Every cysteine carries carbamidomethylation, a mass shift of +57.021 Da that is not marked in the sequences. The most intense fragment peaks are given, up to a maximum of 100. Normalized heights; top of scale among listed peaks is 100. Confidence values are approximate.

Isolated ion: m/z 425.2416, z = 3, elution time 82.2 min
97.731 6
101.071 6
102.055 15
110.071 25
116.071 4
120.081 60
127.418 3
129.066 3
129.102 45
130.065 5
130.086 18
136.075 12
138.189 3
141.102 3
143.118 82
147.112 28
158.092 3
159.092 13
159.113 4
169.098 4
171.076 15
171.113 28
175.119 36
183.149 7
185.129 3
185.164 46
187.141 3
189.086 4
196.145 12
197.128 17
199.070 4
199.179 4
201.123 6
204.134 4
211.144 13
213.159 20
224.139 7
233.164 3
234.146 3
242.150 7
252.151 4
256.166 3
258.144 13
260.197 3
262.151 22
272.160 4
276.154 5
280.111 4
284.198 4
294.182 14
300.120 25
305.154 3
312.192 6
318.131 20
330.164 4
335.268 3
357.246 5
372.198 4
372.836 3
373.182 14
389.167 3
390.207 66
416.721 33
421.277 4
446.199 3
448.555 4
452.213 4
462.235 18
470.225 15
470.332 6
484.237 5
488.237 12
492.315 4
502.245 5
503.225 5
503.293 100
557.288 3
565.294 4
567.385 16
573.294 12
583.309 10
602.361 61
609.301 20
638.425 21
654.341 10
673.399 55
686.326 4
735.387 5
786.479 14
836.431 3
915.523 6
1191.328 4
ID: AVTSEIAVLQSR
Match confidence: very high, 99%
Modifications: none
Theoretical neutral mass: 1272.7038 Da
Intensity explained: 56%
Backbone bonds with an ion: 10 of 11
From protein: Dolichyl-diphosphooligosaccharide--protein glycosyltransferase subunit 1 (Rpn1, Q91YQ5)
Location: 526-537
Species: Mus musculus
Peak labels:
175.119  y1
262.151  y2
390.207  y3
503.293  y4
252.151  y4++
602.361  y5
673.399  y6
786.479  y7
915.523  y8
171.113  b2
272.160  b3
488.237  b5
158.092  y1-NH3
372.198  y3-H2O
373.182  y3-NH3
470.225  b5-H2O
583.309  b6-H2O
654.341  b7-H2O
143.118  a2
171.076  int. TS-H2O
185.129  int. IA
185.164  int. VL-CO
189.086  int. TS
201.123  int. VT
213.159  int. VL
242.150  int. LQ
284.198  int. IAV
300.120  int. TSE-H2O
318.131  int. TSE
330.164  int. SEI
101.071  imm Q
102.055  imm E

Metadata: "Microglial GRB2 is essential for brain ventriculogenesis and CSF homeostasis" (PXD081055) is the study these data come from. Species of origin: Mus musculus. The sample: material: whole brain; genotype: microglia-specific Grb2 knockout (Cx3cr1-Cre Grb2 fl/fl); health: hydrocephalus. The protein sample was treated with trypsin for digestion. Acquisition details: instrument Q Exactive Plus, fragmentation HCD.